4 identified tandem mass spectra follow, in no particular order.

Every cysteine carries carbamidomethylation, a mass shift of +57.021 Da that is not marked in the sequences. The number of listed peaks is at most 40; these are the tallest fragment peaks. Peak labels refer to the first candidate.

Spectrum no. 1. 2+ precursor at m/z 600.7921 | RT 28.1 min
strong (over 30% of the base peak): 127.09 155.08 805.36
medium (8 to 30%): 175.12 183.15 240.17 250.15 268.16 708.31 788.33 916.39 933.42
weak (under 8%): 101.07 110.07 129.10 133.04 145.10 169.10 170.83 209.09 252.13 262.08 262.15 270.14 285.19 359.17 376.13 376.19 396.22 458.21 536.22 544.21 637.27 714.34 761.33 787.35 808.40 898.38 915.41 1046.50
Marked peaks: 155.08: b2+, 805.36: y7+, 127.09: a2+, 916.39: y8-NH3+, 933.42: y8+, 240.17: a3+, 708.31: y6+, 268.16: b3+, 250.15: b3-H2O+, 788.33: y7-NH3+, 175.12: y1+, 536.22: y4+, 637.27: y5+, 1046.50: y9+, 133.04: imm. C(cam), 359.17: y3-NH3+, 169.10: internal PA, 101.07: imm. Q, 376.19: y3+, 458.21: y8-H2O++, 262.15: y2+, 396.22: b4+, 252.13: internal PAT-H2O, 262.08: internal TC, 915.41: y8-H2O+, 270.14: internal PAT, 787.35: y7-H2O+, 376.13: internal TCN
Interpretation: GPIQPATCNSR
Match probability: 0.99
Alternative assignments: none
Matched intensity: 89%

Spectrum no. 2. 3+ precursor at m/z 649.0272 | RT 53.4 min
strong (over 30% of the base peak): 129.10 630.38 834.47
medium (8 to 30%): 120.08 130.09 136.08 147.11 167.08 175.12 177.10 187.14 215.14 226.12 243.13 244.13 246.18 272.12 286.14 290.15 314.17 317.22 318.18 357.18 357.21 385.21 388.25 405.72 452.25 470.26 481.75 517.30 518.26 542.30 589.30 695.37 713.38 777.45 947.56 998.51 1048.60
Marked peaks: 834.47: y8+, 129.10: y1-H2O+, 630.38: y6+, 388.25: y4+, 147.11: y1+, 517.30: y5+, 713.38: b6+, 947.56: y9+, 470.26: b4+, 777.45: y7+, 246.18: y2+, 244.13: internal DK, 317.22: y3+, 452.25: b4-H2O+, 120.08: imm. F, 695.37: b6-H2O+, 187.14: internal TL-CO, 385.21: internal LEAA, 357.18: b3+, 1048.60: y10+, 130.09: y1-NH3+, 318.18: internal LGF, 243.13: internal LE, 272.12: internal EAA, 405.72: b7++, 215.14: internal TL, 357.21: internal DKL, 998.51: b9+, 286.14: internal PST, 314.17: internal LEA
Interpretation: [+42.0106]-ADKLKDPSTLGFLEAAVK
Match probability: 0.99
Alternative assignments: none
Matched intensity: 82%

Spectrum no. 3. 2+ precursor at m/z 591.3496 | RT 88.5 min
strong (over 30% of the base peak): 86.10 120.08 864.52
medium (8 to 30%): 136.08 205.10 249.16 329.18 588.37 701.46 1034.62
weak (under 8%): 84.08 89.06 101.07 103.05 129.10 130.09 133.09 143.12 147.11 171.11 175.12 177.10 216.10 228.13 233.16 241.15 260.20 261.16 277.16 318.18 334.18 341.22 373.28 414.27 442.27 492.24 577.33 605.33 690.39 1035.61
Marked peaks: 86.10: imm. L/I, 120.08: imm. F, 864.52: y7+, 205.10: b2+, 136.08: imm. Y, 701.46: y6+, 588.37: y5+, 1034.62: y9+, 329.18: internal LTN, 249.16: internal IY-CO, 277.16: internal IY, 442.27: internal LTNI, 177.10: a2+, 147.11: y1+, 143.12: internal GI-CO, 216.10: internal TN, 318.18: b3+, 129.10: y1-H2O+, 373.28: y3+, 228.13: internal NI, 84.08: imm. K-NH3, 492.24: internal YLTN, 334.18: internal GIY, 341.22: internal NIL, 171.11: internal GI, 1035.61: b9+, 260.20: y2+, 130.09: y1-NH3+
Interpretation: FGIYLTNILK
Match probability: 0.99
Alternative assignments: none
Matched intensity: 91%

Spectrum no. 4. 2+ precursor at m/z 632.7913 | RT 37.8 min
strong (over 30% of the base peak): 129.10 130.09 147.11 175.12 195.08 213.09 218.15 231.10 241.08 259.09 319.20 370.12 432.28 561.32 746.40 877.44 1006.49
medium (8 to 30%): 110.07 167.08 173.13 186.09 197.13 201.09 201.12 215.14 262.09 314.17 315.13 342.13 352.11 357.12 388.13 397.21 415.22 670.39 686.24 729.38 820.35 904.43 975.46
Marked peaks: 319.20: y3+, 746.40: y7+, 241.08: b2-H2O+, 129.10: y1-H2O+, 231.10: a2+, 432.28: y4+, 147.11: y1+, 370.12: b3-H2O+, 218.15: y2+, 877.44: y8+, 259.09: b2+, 561.32: y5+, 1006.49: y9+, 130.09: y1-NH3+, 201.09: internal AE, 729.38: y7-NH3+, 201.12: y2-NH3+, 186.09: internal NA, 314.17: internal AEL, 315.13: internal NAE, 388.13: b3+, 415.22: internal AELT, 197.13: internal LT-H2O, 215.14: internal LT, 686.24: b6-H2O+
Interpretation: EEEMNAELTAK
Match probability: 0.99
Alternative assignments: none
Matched intensity: 75%

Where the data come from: The sample derives from Homo sapiens. Frag. method: HCD.